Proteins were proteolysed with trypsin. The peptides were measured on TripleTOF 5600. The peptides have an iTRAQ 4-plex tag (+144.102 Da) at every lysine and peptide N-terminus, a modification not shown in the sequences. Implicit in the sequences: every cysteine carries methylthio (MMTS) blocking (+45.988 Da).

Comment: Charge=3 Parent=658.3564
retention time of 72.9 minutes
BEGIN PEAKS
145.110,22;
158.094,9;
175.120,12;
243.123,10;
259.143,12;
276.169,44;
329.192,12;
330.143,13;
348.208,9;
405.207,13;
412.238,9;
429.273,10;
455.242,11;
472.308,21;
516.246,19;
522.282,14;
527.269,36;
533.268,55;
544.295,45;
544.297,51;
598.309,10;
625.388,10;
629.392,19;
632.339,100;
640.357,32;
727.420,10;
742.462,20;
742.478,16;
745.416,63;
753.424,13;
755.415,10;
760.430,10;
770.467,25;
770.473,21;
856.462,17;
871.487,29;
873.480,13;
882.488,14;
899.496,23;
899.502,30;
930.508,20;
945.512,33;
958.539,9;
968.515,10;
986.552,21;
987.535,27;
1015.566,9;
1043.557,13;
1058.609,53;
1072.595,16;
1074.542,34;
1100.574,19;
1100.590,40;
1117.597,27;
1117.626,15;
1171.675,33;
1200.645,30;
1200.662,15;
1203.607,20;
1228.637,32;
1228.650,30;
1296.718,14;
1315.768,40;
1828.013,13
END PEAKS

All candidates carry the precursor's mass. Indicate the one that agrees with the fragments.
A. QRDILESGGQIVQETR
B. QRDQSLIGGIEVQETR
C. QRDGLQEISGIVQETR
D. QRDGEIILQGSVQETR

Candidate A, QRDILESGGQIVQETR. Match counts for b and y ions: 21 for A, 7 for B, 9 for C and 7 for D.

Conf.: 99%
Peaks accounted for: tag ion = 145.110, y1-NH3 = 158.094, y1 = 175.120, y2-NH3 = 259.143, y2 = 276.169, b4(2+) = 329.192, int SGGQ = 330.143, y3 = 405.207, b2-NH3 = 412.238, b2 = 429.273, y4-NH3 = 516.246, b8(2+) = 522.282, b3-NH3 = 527.269, y4 = 533.268, b3 = 544.295, y5 = 632.339, b4-NH3 = 640.357, y6-H2O = 727.420, y6 = 745.416, b5-NH3 = 753.424, b5 = 770.467, y7-NH3 = 856.462, y7 = 873.480, b6-NH3 = 882.488, b6 = 899.502, y8 = 930.508, a7 = 958.539, b7-H2O = 968.515, b7 = 986.552, y9 = 987.535, a8 = 1015.566, b8 = 1043.557, y10 = 1074.542, b9 = 1100.574, a10 = 1200.645, y11 = 1203.607, b10 = 1228.637